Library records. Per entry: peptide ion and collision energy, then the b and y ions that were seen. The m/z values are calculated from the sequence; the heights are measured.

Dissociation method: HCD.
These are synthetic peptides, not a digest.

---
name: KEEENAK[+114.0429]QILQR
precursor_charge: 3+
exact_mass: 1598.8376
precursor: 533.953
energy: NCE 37
MZ: [175.12,258.14,303.18,387.19,416.26,516.23,529.35,630.27,657.40,701.31,899.54]
intensity: [330,70,240,70,690,90,790,70,1000,360,120]
ann: ["y1","b2","y2","b3","y3","b4","y4","b5","y5","b6","y6"]

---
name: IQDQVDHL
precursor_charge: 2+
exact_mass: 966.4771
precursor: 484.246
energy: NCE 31
MZ: [242.15,269.16,357.18,384.19,418.70,483.26,726.34,836.39,854.40]
intensity: [240,550,150,410,330,320,1000,170,310]
ann: ["b2","y2","b3","y3","b7++","y4","y6","b7","y7"]

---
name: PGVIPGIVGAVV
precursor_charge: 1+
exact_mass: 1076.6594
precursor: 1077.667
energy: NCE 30
MZ: [155.08,254.15,367.23,444.28,464.29,521.31,634.39,711.44,733.46,790.48,824.52,861.52,960.59]
intensity: [130,560,940,50,70,250,310,1000,280,60,70,240,190]
ann: ["b2","b3","b4","y5","b5","b6","b7","y8","b8","b9","y9","b10","b11"]

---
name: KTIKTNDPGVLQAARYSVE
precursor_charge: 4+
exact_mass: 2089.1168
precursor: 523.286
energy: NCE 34
MZ: [148.06,230.15,247.13,343.23,401.23,449.75,456.26,471.33,478.26,527.80,531.97,584.34,586.33,615.34,648.36,653.33,683.89,686.42,719.41,724.36,795.40,801.45,878.99,898.50,922.50,923.46,955.52,1054.59,1167.67]
intensity: [1000,40,70,70,100,20,10,50,340,660,110,180,40,30,80,60,20,20,10,160,360,140,30,10,80,130,80,90,10]
ann: ["y1","b2","y2","b3","b7++","b8++","b13+++","b4","b9++","b10++","b15+++","b11++","b16+++","b17+++","b18+++","y5","b13++","b6","b14++","y6","y7","b7","b16++","b8","b17++","y8","b9","b10","b11"]

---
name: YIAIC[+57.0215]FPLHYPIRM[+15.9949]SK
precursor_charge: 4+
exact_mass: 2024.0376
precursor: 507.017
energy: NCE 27
MZ: [277.15,348.19,419.90,455.74,522.26,524.27,559.96,580.82,583.64,621.33,629.34,702.88,747.42,782.89,839.43,874.95,910.48,1047.54]
intensity: [170,30,20,10,260,60,150,30,370,50,520,390,70,1000,80,40,30,10]
ann: ["b2","b3","y10+++","y7++","y12+++","y8++","y13+++","y9++","y14+++","y15+++","y10++","y11++","y6","y12++","y13++","y14++","y7","y8"]

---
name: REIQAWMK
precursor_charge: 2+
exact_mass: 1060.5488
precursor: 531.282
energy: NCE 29
MZ: [147.11,264.15,278.15,286.15,299.67,392.71,399.24,464.23,527.29,535.27,598.33,776.41,784.41,905.45,915.45]
intensity: [520,30,490,20,40,120,30,120,170,50,750,30,1000,30,620]
ann: ["y1","b4++","y2","b2","b5++","b6++","b3","y3","b4","y4","b5","y6","b6","y7","b7"]

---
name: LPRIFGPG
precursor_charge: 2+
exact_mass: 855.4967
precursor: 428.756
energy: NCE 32
MZ: [173.09,211.14,230.11,367.25,372.21,377.18,480.33,490.27,627.40,646.37,684.42,743.42]
intensity: [860,30,270,210,140,20,80,20,200,180,870,1000]
ann: ["y2","b2","y3","b3","y7++","y4","b4","y5","b5","y6","b6","y7"]